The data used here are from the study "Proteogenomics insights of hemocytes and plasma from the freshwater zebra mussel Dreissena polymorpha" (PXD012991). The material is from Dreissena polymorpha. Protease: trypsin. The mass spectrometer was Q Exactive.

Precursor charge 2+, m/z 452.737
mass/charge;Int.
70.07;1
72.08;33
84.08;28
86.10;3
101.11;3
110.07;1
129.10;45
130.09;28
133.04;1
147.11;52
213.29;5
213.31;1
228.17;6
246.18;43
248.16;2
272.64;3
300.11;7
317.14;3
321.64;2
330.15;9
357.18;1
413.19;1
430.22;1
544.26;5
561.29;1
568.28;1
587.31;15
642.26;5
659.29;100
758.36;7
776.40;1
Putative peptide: C[+57.0215]RLNDVK
Probability correct: 0.98
Modified residues: carbamidomethylation on C1
Elemental formula: C36H65N13O12S
Calculated monoisotopic mass: 903.4596 Da
Bonds covered: 5 of 6
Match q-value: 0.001
Source protein: F-actin cross-linking protein (DPMN_090261, A0A9D4KXE1)
Location: 424-430
Peak assignments:
659.29	b5
147.11	y1
129.10	y1-18
246.18	y2
72.08	Imm-V
130.09	y1-17
84.08	Imm-K-17
330.15	b5^2
758.36	b6
300.11	b2-17
228.17	y2-18
642.26	b5-17
544.26	b4
317.14	b2
272.64	b4^2
86.10	Imm-L/I
101.11	Imm-K
321.64	b5-17^2
430.22	b3
413.19	b3-17
133.04	a1